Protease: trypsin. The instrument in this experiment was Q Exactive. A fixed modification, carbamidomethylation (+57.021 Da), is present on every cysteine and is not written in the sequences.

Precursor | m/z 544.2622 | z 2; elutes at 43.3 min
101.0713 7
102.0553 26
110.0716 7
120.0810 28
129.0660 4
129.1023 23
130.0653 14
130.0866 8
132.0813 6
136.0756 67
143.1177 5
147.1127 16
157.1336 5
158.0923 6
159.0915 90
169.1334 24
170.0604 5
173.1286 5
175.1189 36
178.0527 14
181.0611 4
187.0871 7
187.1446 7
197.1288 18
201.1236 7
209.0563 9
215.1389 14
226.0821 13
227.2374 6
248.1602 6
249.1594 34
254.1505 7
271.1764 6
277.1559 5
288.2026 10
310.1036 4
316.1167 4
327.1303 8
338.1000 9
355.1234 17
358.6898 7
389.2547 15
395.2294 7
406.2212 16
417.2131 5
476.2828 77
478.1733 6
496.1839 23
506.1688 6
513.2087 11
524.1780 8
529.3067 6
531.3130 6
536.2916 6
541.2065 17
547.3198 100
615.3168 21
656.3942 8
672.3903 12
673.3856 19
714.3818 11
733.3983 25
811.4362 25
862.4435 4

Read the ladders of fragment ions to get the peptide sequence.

The neutral mass calculated from the precursor m/z 544.2622 and charge 2+ is 1086.510 Da.

y ladder (C-terminus first), start = water + proton (19.018):
y1 175.1189: +156.1011 = R
y2 288.2026: +113.0837 = L/I
y3 389.2547: +101.0521 = T
y4 476.2828: +87.0281 = S
y5 547.3198: +71.0370 = A
y6 733.3983: +186.0785 = W
y7 862.4435: +129.0452 = E
MH+ minus the last y ion: 225.07 = unidentified residues

b series from the N-terminal end, starting value H+ (1.007):
b ion 226.0821: +225.0748 = unidentified residues
b ion 355.1234: +129.0413 = E
b ion 541.2065: +186.0831 = W

That gives <225.0748>EWASTLR; these steps do not settle the rest. L is written for L/I.

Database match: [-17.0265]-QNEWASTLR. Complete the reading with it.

Gap 225.0748 -> [-17.0265]-QN (225.075)
Its calculated mass is 1086.509 Da, and the precursor gives 1086.510.

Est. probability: 99%
Marked peaks:
101.0713 imm. Q
102.0553 imm. E
158.0923 y1-NH3
159.0915 imm. W
175.1189 y1
187.1446 internal-TL-CO
197.1288 internal-TL-H2O
209.0563 b2-NH3
215.1389 internal-TL
226.0821 b2
271.1764 y2-NH3
288.2026 y2
327.1303 a3
338.1000 b3-NH3
355.1234 b3
358.6898 y6-NH3^2+
389.2547 y3
476.2828 y4
513.2087 a4
524.1780 b4-NH3
529.3067 y5-H2O
541.2065 b4
547.3198 y5
733.3983 y6
862.4435 y7